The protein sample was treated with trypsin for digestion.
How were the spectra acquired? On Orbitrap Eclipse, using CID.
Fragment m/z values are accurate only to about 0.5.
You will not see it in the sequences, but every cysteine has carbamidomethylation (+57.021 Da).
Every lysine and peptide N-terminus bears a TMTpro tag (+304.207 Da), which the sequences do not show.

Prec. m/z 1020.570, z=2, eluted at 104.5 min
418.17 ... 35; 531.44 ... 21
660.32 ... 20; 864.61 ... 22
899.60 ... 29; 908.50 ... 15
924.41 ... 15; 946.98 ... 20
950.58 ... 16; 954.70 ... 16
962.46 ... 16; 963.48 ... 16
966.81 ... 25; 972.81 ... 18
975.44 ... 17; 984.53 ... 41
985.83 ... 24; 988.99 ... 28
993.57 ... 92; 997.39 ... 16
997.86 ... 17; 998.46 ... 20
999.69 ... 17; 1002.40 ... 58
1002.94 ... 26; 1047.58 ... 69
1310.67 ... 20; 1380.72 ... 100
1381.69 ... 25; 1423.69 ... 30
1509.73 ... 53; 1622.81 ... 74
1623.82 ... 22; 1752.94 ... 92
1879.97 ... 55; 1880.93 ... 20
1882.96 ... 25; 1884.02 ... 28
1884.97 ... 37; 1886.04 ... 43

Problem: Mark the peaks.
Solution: y9 (1047.58), y12 +GFE (1380.72), y13 +E (1509.73), y14 +L (1622.81), b1 +L (418.17), b2 +L (531.44), b3 +E (660.32), b5 +GF (864.61), b6 +E (993.57), b9 +GPY (1310.67), b10 +I (1423.69), b13 +LTD (1752.94), b6-H2O (975.44), y12 M+1 (1381.69), y14 M+1 (1623.82)

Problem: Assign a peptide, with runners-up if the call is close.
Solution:
* LLEGFEGPYILTDLR, 98%

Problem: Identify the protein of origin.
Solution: non-specific serine/threonine protein kinase (KY5_2389c, A0A291Q7F2), residues 148 to 162.

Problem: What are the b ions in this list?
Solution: b1, b2, b3, b5, b6, b9, b10 and b13.

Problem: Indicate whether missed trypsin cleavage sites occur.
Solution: No site was missed.

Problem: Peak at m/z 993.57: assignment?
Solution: The peak at m/z 993.57 is b6: the first 6 residues (LLEGFE), charge 1+.